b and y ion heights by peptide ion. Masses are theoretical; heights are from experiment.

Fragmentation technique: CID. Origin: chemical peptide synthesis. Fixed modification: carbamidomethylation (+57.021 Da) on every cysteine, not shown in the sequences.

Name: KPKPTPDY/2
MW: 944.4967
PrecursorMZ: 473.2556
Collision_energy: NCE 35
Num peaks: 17
182.08 110 y1
226.15 240 b2
297.11 40 y2
325.21 50 b6 2+
354.25 90 b3
360.68 30 y6 2+
382.72 999 b7 2+
394.16 410 y3
409.21 120 y7 2+
451.30 120 b4
495.21 20 y4
552.35 240 b5
592.26 170 y5
649.40 20 b6
720.36 260 y6
764.43 180 b7
817.41 689 y7

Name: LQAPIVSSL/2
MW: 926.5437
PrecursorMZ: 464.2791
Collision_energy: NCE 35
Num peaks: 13
219.13 80 y2
242.15 60 b2
306.17 589 y3
313.19 50 b3
405.23 120 y4
410.24 10 b4
518.32 10 y5
523.32 140 b5
615.37 60 y6
622.39 999 b6
686.41 50 y7
709.42 90 b7
796.46 190 b8

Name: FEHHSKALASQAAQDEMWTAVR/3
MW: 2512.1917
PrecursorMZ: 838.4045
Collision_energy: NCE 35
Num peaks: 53
274.19 61 y2
276.12 15 b4 2+
345.22 106 y3
382.20 30 y6 2+
383.69 30 b6 2+
414.18 91 b3
419.20 30 b7 2+
446.27 288 y4
475.75 45 b8 2+
504.23 30 y8 2+
511.26 151 b9 2+
551.24 121 b4
554.78 136 b10 2+
568.26 91 y9 2+
603.78 91 y10 2+
618.81 182 b11 2+
632.35 500 y5
638.27 121 b5
639.30 91 y11 2+
654.33 923 b12 2+
689.85 818 b13 2+
703.33 76 y12 2+
746.85 500 y13 2+
753.88 818 b14 2+
763.39 409 y6
766.36 288 b6
782.36 121 y14 2+
811.39 545 b15 2+
874.43 197 y16 2+
875.91 363 b16 2+
892.43 318 y7
938.47 76 y17 2+
941.43 590 b17 2+
950.48 182 b8
981.99 61 y18 2+
1007.46 651 y8
1021.52 197 b9
1034.47 560 b18 2+
1050.52 318 y19 2+
1084.99 379 b19 2+
1108.55 61 b10
1119.05 242 y20 2+
1120.51 257 b20 2+
1135.52 575 y9
1170.05 726 b21 2+
1183.57 15 y21 2+
1206.56 999 y10
1236.61 76 b11
1277.59 242 y11
1307.65 30 b12
1378.69 61 b13
1405.65 45 y12
1492.68 61 y13

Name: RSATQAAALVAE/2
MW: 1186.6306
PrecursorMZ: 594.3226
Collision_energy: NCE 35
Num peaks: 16
219.10 90 y2
318.17 60 y3
379.20 30 b8 2+
431.25 50 y4
435.74 300 b9 2+
485.28 999 b10 2+
502.29 50 y5
520.80 779 b11 2+
544.28 10 b5
573.32 20 y6
615.32 20 b6
686.36 50 b7
757.40 120 b8
870.48 250 b9
969.55 260 b10
1040.58 20 b11